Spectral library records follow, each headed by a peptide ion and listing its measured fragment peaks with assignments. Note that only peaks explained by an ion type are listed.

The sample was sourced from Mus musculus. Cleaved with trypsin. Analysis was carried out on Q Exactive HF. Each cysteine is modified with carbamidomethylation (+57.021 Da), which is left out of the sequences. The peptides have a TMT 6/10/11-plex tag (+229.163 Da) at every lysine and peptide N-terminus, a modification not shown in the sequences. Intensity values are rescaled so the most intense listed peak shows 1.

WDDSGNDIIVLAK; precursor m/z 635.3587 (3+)
BEGIN PEAKS
{1019.429, 1.000} b7
{447.313, 0.570} y2
{560.398, 0.399} y3
{376.276, 0.375} y1
{230.170, 0.351} whole tag
{659.467, 0.260} y4
{646.305, 0.253} b3
{1132.513, 0.159} b8
{733.337, 0.148} b4
{531.278, 0.127} b2
{790.358, 0.119} b5
{185.165, 0.101} internal IV-CO
{772.550, 0.094} y5
{904.402, 0.075} b6
{416.251, 0.054} b1
{213.160, 0.054} internal IV
{1002.404, 0.033} b7-NH3
{287.099, 0.028} internal GND
{172.072, 0.028} internal GN
END PEAKS
P(correct): 99%

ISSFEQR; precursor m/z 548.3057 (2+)
BEGIN PEAKS
{230.170, 1.000} whole tag
{175.119, 0.795} y1
{303.178, 0.677} y2
{517.319, 0.458} b3
{120.081, 0.415} F immonium
{430.286, 0.324} b2
{664.388, 0.291} b4
{793.431, 0.262} b5
{636.392, 0.240} a4
{286.151, 0.230} y2-NH3
{315.260, 0.226} a1
{753.354, 0.211} y6
{158.093, 0.196} y1-NH3
{343.254, 0.193} b1
{102.056, 0.146} E immonium
{112.088, 0.146} R-NH3 immonium
{499.308, 0.142} b3-H2O
{765.435, 0.131} a5
{489.324, 0.124} a3
{101.072, 0.106} Q immonium
END PEAKS
P(correct): 99%

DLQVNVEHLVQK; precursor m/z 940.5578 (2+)
BEGIN PEAKS
{586.341, 1.000} b3
{230.171, 0.935} whole tag
{345.198, 0.827} b1
{799.453, 0.714} b5
{1027.564, 0.593} b7
{504.335, 0.561} y2
{603.404, 0.540} y3
{376.276, 0.492} y1
{458.282, 0.440} b2
{685.410, 0.398} b4
{110.072, 0.389} H immonium
{716.488, 0.317} y4
{898.521, 0.307} b6
{1164.624, 0.295} b8
{853.549, 0.286} y5
{430.287, 0.232} a2
{558.345, 0.232} a3
{982.594, 0.155} y6
{487.308, 0.142} y2-NH3
{582.815, 0.136} b8²⁺
{657.415, 0.131} a4
{1136.628, 0.110} a8
{1195.701, 0.109} y8
{1277.708, 0.100} b9
{870.526, 0.096} a6
{1081.658, 0.078} y7
{771.457, 0.075} a5
{267.109, 0.075} internal EH
{251.150, 0.073} internal HL
{1010.541, 0.073} b7-NH3
{1376.775, 0.067} b10
{480.221, 0.067} internal NVEH
{380.193, 0.067} internal EHL
{999.571, 0.066} a7
END PEAKS
P(correct): 99%